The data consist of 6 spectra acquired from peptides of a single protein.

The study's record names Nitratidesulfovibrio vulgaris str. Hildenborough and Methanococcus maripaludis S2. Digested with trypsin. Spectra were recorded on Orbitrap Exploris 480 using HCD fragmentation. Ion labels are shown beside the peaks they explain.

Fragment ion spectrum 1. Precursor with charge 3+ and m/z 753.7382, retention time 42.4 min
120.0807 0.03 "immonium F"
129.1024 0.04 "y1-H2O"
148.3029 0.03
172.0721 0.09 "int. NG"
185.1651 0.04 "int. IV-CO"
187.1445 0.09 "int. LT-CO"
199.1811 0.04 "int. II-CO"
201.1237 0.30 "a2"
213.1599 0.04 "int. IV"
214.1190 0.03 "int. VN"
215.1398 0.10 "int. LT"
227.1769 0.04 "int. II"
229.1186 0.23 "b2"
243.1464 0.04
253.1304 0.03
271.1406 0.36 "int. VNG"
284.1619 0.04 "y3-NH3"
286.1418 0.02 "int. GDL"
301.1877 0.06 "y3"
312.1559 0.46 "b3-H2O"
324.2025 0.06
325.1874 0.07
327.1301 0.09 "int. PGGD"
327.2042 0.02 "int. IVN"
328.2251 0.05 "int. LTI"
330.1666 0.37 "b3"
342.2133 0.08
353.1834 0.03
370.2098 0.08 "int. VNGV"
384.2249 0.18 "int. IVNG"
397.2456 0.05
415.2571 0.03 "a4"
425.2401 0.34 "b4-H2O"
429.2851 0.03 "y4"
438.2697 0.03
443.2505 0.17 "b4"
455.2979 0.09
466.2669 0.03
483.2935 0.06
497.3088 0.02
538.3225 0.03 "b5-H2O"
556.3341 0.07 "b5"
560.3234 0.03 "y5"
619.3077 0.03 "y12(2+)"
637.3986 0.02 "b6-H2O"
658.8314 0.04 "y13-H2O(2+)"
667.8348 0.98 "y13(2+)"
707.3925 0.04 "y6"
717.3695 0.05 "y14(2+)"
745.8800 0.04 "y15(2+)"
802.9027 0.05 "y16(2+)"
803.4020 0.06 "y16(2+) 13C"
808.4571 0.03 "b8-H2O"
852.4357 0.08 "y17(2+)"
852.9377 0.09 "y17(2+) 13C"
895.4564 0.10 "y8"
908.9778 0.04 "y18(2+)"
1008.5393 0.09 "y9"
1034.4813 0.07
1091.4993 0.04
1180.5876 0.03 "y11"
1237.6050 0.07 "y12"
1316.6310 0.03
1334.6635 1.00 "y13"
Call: DLTIIVNGVPGGDLGMFMKGPK
Est. probability: 99%

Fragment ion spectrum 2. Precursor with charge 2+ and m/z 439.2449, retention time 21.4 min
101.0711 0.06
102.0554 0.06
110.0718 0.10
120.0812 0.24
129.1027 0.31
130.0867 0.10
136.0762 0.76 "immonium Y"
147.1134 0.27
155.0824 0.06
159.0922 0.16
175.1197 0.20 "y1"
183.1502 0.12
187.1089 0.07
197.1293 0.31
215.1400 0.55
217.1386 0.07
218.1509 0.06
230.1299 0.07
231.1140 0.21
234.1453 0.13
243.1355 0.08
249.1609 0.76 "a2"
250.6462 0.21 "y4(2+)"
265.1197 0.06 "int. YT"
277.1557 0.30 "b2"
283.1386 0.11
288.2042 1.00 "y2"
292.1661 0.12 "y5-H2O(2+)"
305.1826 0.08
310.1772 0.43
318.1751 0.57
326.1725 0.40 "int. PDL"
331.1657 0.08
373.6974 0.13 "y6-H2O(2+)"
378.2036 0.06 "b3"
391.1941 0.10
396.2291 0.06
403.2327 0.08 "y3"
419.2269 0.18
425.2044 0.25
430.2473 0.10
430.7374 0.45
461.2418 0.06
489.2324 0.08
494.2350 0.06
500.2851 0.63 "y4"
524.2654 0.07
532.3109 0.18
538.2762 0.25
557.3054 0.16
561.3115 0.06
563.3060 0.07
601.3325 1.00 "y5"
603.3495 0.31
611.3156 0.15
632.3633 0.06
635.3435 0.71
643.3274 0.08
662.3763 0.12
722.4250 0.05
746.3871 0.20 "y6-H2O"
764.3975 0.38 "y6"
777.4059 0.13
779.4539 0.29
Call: LYTPDLR
Est. probability: 99%

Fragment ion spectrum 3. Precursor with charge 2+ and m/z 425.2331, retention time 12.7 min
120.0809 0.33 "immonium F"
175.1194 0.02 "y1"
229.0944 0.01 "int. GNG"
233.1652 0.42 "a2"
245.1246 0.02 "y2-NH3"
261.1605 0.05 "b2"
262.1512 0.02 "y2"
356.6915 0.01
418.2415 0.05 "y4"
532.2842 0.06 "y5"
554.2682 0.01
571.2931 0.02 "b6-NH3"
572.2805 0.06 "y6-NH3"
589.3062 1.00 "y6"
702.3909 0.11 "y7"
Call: FIGNGVSR
Est. probability: 99%

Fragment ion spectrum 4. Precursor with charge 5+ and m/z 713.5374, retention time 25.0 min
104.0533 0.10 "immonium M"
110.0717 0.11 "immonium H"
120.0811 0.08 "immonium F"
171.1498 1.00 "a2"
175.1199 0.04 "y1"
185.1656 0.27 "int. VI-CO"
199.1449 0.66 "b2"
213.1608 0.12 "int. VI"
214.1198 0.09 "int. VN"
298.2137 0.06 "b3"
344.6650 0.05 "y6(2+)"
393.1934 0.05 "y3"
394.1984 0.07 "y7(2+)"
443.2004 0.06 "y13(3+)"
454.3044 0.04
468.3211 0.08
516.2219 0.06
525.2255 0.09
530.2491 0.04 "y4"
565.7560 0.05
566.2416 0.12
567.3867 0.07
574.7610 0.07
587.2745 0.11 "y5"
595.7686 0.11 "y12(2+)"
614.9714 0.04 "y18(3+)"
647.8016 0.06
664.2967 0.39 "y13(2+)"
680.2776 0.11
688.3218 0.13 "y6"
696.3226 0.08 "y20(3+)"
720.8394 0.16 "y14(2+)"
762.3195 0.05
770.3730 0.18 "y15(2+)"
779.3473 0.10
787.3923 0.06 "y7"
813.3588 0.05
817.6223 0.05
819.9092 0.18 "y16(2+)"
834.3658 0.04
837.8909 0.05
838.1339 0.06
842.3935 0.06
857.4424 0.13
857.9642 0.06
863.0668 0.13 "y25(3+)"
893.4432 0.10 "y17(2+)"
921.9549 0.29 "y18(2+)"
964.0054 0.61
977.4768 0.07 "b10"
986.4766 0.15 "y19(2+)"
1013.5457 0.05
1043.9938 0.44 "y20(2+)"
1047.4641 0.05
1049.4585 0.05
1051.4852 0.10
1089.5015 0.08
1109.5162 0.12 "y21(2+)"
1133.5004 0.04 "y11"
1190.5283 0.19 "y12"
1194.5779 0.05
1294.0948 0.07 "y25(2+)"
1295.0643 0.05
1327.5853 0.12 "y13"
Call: VVVNGNADHAPGNTMDEGFVVIHGSSGDVTGHSMR
Est. probability: 99%

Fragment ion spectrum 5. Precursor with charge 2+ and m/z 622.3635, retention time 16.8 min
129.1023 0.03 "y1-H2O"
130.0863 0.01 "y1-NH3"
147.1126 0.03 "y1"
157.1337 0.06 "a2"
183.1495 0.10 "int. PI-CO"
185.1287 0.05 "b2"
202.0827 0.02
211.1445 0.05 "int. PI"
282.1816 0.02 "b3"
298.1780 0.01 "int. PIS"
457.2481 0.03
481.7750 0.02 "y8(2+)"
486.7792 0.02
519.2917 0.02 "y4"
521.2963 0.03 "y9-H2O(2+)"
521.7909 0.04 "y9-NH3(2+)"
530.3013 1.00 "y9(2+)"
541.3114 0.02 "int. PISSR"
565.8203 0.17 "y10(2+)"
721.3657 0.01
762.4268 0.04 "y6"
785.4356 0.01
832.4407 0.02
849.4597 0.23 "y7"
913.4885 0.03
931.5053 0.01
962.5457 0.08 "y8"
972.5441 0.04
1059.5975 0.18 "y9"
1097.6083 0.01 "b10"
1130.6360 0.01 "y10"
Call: IAPISSRPFQK
Est. probability: 99%

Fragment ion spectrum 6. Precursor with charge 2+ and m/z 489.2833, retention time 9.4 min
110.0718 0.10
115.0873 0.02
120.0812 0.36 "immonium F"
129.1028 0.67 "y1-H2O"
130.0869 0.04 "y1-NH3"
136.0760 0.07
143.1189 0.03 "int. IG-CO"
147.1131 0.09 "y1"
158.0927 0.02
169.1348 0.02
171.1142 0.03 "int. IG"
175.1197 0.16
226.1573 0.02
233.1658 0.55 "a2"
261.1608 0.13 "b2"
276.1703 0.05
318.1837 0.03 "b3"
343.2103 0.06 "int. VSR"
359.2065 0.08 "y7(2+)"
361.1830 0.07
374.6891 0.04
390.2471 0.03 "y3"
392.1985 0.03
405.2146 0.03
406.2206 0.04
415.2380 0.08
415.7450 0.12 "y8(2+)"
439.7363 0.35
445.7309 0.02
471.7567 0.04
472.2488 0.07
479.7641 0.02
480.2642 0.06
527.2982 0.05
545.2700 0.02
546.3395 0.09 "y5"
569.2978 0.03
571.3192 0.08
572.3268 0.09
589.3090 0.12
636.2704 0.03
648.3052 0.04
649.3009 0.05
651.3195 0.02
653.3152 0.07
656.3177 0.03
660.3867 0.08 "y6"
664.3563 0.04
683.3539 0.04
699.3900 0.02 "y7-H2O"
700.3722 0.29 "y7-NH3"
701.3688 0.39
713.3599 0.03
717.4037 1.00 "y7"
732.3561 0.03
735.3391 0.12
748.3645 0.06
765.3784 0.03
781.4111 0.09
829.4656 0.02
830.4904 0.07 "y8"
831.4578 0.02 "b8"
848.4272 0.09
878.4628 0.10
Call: FIGNGVSRK
Est. probability: 99%

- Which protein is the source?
  Glutamate synthase large subunit archaeal subunit 3 (MMP0082, Q6M136, Methanococcus maripaludis).

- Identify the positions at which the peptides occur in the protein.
  FIGNGVSR (50-57), FIGNGVSRK (50-58), DLTIIVNGVPGGDLGMFMKGPK (59-80), VVVNGNADHAPGNTMDEGFVVIHGSSGDVTGHSMR (81-115), IAPISSRPFQK (246-256), LYTPDLR (257-263).

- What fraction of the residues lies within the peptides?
  Sequence coverage is 32% (84 of 263 residues).